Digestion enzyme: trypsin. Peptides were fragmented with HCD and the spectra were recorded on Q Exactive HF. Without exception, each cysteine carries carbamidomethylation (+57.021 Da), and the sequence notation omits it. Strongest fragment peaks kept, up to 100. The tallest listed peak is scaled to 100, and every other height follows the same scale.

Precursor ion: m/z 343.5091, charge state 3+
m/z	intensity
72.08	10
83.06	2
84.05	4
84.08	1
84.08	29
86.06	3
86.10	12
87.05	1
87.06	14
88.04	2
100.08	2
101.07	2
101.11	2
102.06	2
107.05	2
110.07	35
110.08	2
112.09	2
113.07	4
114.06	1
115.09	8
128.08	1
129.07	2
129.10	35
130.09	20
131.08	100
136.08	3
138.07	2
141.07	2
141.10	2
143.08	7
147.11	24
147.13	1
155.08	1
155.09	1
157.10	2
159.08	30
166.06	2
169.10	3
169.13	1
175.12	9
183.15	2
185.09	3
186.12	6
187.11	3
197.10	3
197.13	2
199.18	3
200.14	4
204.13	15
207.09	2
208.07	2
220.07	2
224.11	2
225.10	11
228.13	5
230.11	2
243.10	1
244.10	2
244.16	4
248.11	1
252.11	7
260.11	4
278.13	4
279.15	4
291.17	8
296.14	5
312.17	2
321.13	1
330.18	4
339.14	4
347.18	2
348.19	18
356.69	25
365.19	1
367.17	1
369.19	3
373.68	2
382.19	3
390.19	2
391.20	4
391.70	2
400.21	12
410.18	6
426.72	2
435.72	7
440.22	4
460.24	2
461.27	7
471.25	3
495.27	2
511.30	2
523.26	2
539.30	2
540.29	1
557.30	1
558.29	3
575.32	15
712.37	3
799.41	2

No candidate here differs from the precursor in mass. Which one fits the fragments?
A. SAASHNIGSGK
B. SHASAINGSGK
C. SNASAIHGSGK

A fits best. b and y ions matched to peaks: 13 for A, 8 for B and 5 for C.

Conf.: almost certain, 99%
Ions assigned:
131.08: a2
129.10: y1-18
110.07: Imm-H
159.08: b2
84.08: Imm-K-17
356.69: y7^2
147.11: y1
130.09: y1-17
348.19: y4
575.32: y6
204.13: y2
87.06: Imm-N
86.10: Imm-L/I
400.21: y8^2
225.10: internal SH
115.09: internal AA-28
291.17: y3
435.72: y9^2
252.11: internal HN
461.27: y5
143.08: internal AA
410.18: internal ASHN
186.12: y2-18
296.14: internal ASH
228.13: internal NI
339.14: internal SHN
278.13: internal ASH-18
391.20: y8-18^2
330.18: y4-18
200.14: internal NI-28
197.10: internal SH-28
558.29: y6-17
187.11: y2-17
712.37: y7
101.11: Imm-K
426.72: y9-18^2
207.09: internal SH-18
230.11: b3
799.41: y8
224.11: internal HN-28
141.07: b2-18
391.70: y8-17^2
557.30: y6-18
321.13: internal SHN-18
365.19: internal HNI
367.17: internal AASH